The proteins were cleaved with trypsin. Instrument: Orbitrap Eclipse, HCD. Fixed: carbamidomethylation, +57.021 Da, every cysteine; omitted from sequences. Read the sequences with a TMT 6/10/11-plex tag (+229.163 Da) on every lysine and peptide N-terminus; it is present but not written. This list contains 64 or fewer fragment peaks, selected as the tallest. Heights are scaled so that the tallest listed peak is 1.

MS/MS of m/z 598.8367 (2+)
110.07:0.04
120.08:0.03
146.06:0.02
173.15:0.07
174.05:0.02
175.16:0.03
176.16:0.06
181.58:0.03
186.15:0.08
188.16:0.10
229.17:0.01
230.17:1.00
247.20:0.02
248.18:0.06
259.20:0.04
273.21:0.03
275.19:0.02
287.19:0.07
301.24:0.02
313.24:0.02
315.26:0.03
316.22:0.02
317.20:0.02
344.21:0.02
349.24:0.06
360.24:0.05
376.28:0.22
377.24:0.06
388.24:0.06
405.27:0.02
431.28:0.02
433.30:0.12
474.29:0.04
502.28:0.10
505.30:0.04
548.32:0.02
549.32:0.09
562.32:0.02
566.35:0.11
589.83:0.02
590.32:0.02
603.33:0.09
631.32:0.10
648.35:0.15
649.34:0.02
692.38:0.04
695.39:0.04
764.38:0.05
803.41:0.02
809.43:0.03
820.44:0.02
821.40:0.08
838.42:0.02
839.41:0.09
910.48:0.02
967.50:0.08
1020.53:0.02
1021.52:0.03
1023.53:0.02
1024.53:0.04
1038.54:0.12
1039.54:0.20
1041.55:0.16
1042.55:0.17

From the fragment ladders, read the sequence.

The precursor ion (m/z 598.8367, charge 2+) has a neutral mass of 1195.659 Da.

From the C-terminus, the y series, with water plus one proton (19.018) as its origin:
y1 376.28: +357.26 = K(+229.16)
y2 433.30: +57.02 = G
y3 548.32: +115.02 = D
y5 692.38: +144.06 = maybe G + S; order not shown
y6 820.44: +128.06 = Q
How far from the last y ion to MH+? 376.23 = F with the terminal +229.16

b series read N-terminus first; origin at a proton (1.007):
b1 377.24: +376.23 = F with the terminal +229.16
b2 505.30: +128.06 = Q
b3 562.32: +57.02 = G
b5 764.38: +202.06 = maybe A + M, or D + S; order not shown
b6 821.40: +57.02 = G
Remainder from the last b ion to MH+ minus water: 357.26 = K(+229.16)

The complement of y 548.32 lies 87.03 from b 562.32: S

The matched peptide is FQGSDGK, calculated mass 1195.660 Da.

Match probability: 99%
Identified fragments: [(230.17, "cleaved tag"), (376.28, "y1"), (433.30, "y2"), (821.40, "b6"), (377.24, "b1"), (349.24, "a1"), (764.38, "b5"), (505.30, "b2"), (692.38, "y5"), (120.08, "imm. F"), (562.32, "b3"), (820.44, "y6"), (548.32, "y3"), (589.83, "precursor-H2O^2"), (590.32, "precursor-NH3^2"), (803.41, "y6-NH3")]